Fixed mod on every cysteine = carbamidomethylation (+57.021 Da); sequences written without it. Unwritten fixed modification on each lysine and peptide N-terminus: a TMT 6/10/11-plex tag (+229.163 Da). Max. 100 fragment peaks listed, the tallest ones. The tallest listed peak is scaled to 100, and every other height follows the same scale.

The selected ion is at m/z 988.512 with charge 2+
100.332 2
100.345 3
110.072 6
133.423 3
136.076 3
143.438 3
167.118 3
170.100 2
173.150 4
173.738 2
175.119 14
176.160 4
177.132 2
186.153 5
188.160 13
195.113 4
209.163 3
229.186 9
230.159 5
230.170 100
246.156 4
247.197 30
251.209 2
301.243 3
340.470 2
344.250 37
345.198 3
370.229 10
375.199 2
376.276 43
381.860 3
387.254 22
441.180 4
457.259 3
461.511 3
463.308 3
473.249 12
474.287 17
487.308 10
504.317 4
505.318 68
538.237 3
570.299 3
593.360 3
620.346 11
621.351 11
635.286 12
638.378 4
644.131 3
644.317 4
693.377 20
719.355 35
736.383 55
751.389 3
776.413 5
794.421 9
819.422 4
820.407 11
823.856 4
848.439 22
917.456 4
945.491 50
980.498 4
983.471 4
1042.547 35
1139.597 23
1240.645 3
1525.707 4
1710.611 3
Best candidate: R[Deamidated]SFDTPPPPMDEK (90%)
Mods: citrullination on R1 | Formula: C82[13C]8H140N18[15N]2O27S | Monoisotopic mass: 1975.0127 Da | Intensity explained: 69% | Bonds covered: 12 of 12 | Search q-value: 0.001 | Neutral mass: 1975.009 Da | Residues whose order the peaks leave open: none
Peak annotations: int(PP-28) at 167.118 | int(PP) at 195.113 | tag ion at 230.170 | y1 at 376.276 | b1 at 387.254 | int(PPMD) at 441.180 | b2-17 at 457.259 | y6(2+) at 473.249 | b2 at 474.287 | y2-18 at 487.308 | y2 at 505.318 | int(PPPMD) at 538.237 | y8(2+) at 570.299 | a3 at 593.360 | y3 at 620.346 | b3 at 621.351 | int(PPPPMD) at 635.286 | b4-17 at 719.355 | b4 at 736.383 | y4 at 751.389 | b5-18 at 819.422 | b5-17 at 820.407 | y5 at 848.439 | b6-17 at 917.456 | y6 at 945.491 | y7 at 1042.547 | y8 at 1139.597 | y9 at 1240.645

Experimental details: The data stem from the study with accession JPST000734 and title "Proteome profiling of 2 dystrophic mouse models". Species: Mus musculus. Conditions of this sample: strain: C57BL/6 background; material: tibialis anterior muscle; health: mixed: healthy and Duchenne muscular dystrophy models; time: 80 weeks of age; multiplexed genotypes: wild type, mdx, mdx52 (3 mice each); fraction: IEF fraction 21. For digestion, trypsin was used. Mass spectrometer: Q Exactive. Fragmentation method: HCD.